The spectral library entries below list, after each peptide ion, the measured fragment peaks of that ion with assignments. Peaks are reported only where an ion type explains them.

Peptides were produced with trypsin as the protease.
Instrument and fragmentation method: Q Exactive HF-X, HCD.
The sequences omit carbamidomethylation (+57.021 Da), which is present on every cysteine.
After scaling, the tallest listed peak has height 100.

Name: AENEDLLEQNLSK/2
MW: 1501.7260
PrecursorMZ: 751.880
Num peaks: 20
102.057 31 E immonium
129.104 14 y1-H2O
130.088 14 y1-NH3
147.115 38 y1
173.095 47 a2
201.090 100 b2
234.148 39 y2
315.135 27 b3
347.235 14 y3
359.125 32 NED internal
461.278 28 y4
559.206 15 b5
589.335 28 y5
672.292 13 b6
718.383 81 y6
831.469 78 y7
944.554 40 y8
1059.582 57 y9
1188.623 19 y10
1302.670 21 y11
Match confidence: high